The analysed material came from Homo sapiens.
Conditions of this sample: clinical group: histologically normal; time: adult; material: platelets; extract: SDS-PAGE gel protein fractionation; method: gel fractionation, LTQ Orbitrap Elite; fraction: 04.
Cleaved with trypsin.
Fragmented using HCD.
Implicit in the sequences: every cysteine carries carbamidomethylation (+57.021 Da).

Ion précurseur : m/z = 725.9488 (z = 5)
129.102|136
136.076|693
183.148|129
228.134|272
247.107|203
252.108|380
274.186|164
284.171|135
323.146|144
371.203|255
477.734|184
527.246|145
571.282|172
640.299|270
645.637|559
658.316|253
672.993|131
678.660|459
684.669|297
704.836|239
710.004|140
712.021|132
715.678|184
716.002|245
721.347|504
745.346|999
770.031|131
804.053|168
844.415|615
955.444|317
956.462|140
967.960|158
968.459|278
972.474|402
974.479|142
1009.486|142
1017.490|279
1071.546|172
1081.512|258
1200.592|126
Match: NHAM(ox)KPINDNKEPLNSDVQYTEVQVSSAESHK (0.90)
Elemental formula: C152H241N45O56S
Theoretical neutral mass: 3624.7115 Da
Mass error: -1.1 ppm
Bond coverage: 15 of 31
Precursor neutral mass: 3624.708 Da
Annotation: 129.102 y1-H2O | 136.076 imm Y | 228.134 internal IN | 252.108 b2 | 284.171 y2 | 323.146 b3 | 371.203 y3 | 477.734 y9-H2O(2+) | 527.246 internal PLNSD | 571.282 y5 | 640.299 y6-H2O | 645.637 b17(3+) | 658.316 y6 | 678.660 b18(3+) | 704.836 b12(2+) | 721.347 b19(3+) | 745.346 y7 | 844.415 y8 | 955.444 y9-NH3 | 967.960 b17(2+) | 968.459 b17(2+)+i | 972.474 y9 | 1017.490 b18(2+) | 1071.546 y10 | 1081.512 b19(2+) | 1200.592 y11